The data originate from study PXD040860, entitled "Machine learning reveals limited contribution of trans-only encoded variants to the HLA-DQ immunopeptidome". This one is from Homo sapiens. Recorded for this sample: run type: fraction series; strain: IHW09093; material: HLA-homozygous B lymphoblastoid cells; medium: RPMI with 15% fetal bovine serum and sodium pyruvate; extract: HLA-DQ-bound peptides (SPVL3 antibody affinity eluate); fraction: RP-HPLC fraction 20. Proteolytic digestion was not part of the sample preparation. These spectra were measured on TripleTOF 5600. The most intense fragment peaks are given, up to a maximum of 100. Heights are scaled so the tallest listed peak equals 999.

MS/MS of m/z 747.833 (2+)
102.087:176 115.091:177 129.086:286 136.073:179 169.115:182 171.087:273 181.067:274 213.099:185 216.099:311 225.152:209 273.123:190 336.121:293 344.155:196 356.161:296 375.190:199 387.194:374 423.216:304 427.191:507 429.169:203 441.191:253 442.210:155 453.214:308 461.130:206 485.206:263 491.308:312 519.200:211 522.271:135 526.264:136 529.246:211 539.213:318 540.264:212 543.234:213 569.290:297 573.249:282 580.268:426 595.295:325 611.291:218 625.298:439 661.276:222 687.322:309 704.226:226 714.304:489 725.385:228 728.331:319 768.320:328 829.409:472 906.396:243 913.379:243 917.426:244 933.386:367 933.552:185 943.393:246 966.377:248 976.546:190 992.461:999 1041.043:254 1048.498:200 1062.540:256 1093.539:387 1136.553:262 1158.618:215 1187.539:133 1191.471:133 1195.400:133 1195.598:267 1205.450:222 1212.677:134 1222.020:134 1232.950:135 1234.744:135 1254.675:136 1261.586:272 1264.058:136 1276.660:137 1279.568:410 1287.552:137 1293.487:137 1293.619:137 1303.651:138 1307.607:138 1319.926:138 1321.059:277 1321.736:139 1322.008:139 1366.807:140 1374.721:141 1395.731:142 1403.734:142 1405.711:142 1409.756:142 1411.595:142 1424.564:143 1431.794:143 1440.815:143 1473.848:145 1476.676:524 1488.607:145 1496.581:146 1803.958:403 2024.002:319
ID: NTGETYTCVVAHEA
Confidence in the match: 0.99
Other possibilities: none found
Modified residues: none
Intensity explained: 20%
Cleavages seen: 9 of 13
Protein match: Immunoglobulin heavy constant mu (IGHM, P01871)
Neutral mass: 1493.651 Da
Residues the ladder does not order: N1-T2, C8-V9, H12-A14
Fragment ions:
136.073,Y immonium
216.099,b2+
273.123,b3+
356.161,y3+
427.191,y4+
485.206,b5-H2O+
526.264,y5+
728.331,y7+
829.409,y8+
992.461,y9+
1093.539,y10+
1261.586,y12-H2O+
1279.568,y12+